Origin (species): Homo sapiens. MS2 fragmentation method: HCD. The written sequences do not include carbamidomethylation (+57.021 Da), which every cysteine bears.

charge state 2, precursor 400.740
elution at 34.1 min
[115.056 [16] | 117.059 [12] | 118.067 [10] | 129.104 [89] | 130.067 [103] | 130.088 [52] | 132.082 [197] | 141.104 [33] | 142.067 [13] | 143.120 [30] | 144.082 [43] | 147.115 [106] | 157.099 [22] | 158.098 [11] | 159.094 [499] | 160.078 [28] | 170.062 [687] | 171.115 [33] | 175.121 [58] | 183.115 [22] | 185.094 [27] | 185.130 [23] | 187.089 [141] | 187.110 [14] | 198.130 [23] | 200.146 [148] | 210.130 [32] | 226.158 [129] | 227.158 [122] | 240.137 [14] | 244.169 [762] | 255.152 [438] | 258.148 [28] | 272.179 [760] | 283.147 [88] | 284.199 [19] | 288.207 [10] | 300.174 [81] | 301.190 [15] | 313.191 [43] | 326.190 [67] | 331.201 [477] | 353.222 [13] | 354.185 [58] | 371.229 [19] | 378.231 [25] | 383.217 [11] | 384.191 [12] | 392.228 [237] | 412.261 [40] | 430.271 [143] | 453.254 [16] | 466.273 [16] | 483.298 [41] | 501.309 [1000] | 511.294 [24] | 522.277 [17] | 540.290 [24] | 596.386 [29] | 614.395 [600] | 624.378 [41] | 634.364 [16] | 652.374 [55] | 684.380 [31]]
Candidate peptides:
1. WIAVSPK 0.99
Calculated monoisotopic mass: 799.4592 Da | From protein: Adenylyl cyclase-associated protein 2 (CAP2, P40123) | Residues: 145-151 | Organism: Homo sapiens | Precursor neutral mass: 799.465 Da
Matched peaks: y(1)-H2O (129.10), y(1)-NH3 (130.09), int AV-CO (143.12), y(1) (147.12), int SP-CO (157.10), imm(W) (159.09), int AV (171.12), int SP (185.09), int IA (185.13), int VS (187.11), y(2)-H2O (226.16), int AVS-H2O (240.14), y(2) (244.17), int AVS (258.15), a(2) (272.18), int IAV (284.20), b(2) (300.17), y(3)-H2O (313.19), y(3) (331.20), precursor-NH3++ (392.23), y(4)-H2O (412.26), y(4) (430.27), y(5)-H2O (483.30), y(5) (501.31), y(6)-H2O (596.39), y(6) (614.40)